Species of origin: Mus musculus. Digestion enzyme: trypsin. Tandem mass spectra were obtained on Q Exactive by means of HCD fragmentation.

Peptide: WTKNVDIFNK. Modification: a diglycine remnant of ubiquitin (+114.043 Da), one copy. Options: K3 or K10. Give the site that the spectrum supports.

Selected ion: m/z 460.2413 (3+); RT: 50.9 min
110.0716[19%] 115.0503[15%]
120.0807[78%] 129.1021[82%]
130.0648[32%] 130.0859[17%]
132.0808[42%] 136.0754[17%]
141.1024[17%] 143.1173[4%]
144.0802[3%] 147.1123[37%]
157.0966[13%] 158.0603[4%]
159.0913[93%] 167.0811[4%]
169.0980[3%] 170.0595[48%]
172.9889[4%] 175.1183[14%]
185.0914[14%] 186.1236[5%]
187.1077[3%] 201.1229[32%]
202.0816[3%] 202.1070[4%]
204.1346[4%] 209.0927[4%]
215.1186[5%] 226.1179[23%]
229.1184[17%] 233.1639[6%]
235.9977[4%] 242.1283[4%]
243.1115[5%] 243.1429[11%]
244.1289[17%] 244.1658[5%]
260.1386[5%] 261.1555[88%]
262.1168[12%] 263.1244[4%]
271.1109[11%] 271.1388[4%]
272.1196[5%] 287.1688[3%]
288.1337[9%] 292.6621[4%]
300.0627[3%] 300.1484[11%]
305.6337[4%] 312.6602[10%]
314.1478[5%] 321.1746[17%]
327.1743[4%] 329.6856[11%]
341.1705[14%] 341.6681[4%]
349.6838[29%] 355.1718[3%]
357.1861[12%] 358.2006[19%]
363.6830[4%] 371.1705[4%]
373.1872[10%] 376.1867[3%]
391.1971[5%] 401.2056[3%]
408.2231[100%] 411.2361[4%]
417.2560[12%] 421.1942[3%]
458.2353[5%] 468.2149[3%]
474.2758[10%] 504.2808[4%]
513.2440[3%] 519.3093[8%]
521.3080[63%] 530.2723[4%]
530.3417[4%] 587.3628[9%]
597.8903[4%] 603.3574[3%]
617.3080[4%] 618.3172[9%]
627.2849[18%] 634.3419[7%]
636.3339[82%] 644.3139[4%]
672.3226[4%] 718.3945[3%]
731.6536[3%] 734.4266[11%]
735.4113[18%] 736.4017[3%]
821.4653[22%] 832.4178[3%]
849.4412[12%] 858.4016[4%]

Site: K3. Peptide: WTK(gg)NVDIFNK. A fit to y3+ at 408.2231, y4+ at 521.3080 and y5+ at 636.3339 is obtained with K3 and not with K10.

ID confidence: secure
Ions assigned:
120.0807	imm. F
129.1021	y1-H2O+
130.0859	y1-NH3+
147.1123	y1+
159.0913	imm. W
201.1229	internal DI-CO
229.1184	internal DI
243.1429	y2-H2O+
244.1289	y2-NH3+
260.1386	a2+
261.1555	y2+
262.1168	internal FN
288.1337	b2+
314.1478	b4-NH3++
357.1861	internal K(gg)N
363.6830	b5-NH3++
376.1867	internal DIF
391.1971	y3-NH3+
408.2231	y3+
421.1942	b6-NH3++
458.2353	internal TK(gg)N
504.2808	y4-NH3+
513.2440	b3-NH3+
521.3080	y4+
530.2723	b3+
618.3172	y5-H2O+
627.2849	b4-NH3+
636.3339	y5+
644.3139	b4+
832.4178	y7-NH3+
849.4412	y7+
858.4016	b6+